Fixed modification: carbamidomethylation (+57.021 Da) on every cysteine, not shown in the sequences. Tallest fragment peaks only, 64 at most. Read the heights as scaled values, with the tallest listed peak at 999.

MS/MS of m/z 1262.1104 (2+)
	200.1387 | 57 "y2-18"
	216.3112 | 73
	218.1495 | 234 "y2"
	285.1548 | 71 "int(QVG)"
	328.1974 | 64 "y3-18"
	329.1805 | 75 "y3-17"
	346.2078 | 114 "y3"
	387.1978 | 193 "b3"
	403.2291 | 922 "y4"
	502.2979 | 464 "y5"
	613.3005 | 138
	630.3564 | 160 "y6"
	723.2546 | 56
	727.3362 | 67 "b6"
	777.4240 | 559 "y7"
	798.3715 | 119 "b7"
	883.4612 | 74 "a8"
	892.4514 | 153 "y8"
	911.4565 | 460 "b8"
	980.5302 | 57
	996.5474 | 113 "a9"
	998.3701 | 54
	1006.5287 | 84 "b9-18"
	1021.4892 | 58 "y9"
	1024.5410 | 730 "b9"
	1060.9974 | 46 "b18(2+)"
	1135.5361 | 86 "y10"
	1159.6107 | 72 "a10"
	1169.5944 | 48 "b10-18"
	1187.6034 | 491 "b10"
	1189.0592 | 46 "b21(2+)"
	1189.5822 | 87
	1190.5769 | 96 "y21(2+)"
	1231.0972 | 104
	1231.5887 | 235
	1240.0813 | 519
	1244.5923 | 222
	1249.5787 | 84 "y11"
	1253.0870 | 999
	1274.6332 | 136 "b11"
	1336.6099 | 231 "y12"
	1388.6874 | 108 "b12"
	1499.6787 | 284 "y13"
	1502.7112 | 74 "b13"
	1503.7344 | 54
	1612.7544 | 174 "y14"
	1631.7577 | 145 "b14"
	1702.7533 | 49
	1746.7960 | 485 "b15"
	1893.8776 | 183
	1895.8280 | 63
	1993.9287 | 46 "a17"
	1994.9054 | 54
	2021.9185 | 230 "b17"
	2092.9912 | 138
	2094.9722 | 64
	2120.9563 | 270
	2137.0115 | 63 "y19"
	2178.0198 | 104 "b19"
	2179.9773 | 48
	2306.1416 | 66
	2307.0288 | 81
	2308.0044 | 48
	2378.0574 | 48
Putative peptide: (+42.01)-TSRPENAIIYSNNEDFQVGQAK (likely, 80%)

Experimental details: The sample was sourced from Mus musculus. The protease used was trypsin. Fragmentation method: HCD.